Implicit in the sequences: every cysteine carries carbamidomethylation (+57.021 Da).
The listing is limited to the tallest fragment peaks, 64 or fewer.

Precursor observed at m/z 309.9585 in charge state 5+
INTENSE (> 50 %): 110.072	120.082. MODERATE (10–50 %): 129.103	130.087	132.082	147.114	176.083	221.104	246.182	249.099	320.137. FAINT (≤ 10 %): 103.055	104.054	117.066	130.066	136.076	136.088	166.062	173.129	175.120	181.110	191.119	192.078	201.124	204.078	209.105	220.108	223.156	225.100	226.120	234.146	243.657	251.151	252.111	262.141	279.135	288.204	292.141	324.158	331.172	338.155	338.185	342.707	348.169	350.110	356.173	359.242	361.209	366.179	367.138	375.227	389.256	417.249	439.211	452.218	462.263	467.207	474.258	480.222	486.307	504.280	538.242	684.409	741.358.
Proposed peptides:
  QHAFAHIDNHLDK - strong, 90%
Formula: C68H100N22O20
Intensity explained: 63%
Cleavages seen: 5 of 12
From protein: Elongation factor 3 (CEF3, P25997)
Location: 743-755
Protein's organism: Candida albicans
Order taken from the database: Q1-A5, H6-I7, D8-H10
Identified fragments: {"110.07": "immonium H", "120.08": "immonium F", "129.10": "y(1)-H2O+", "130.09": "y(1)-NH3+", "147.11": "y(1)+", "181.11": "int. HA-CO", "209.11": "int. HA", "223.16": "int. HI-CO", "249.10": "b(2)-NH3+", "251.15": "int. HI", "252.11": "int. NH", "262.14": "y(2)+", "320.14": "b(3)-NH3+", "331.17": "y(8)+++", "338.16": "b(6)-NH3++", "356.17": "int. HAF", "366.18": "int. HID", "367.14": "int. DNH", "375.23": "y(3)+", "467.21": "b(4)-NH3+", "480.22": "int. HIDN", "538.24": "b(5)-NH3+", "741.36": "y(6)+"}

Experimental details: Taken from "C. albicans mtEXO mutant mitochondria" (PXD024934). The origin of the sample is Candida albicans. Sample details: material: isolated mitochondria; extract: FASP trypsin digest. The protein sample was treated with trypsin for digestion. Instrument used: LTQ Orbitrap Elite. Fragmentation used: HCD.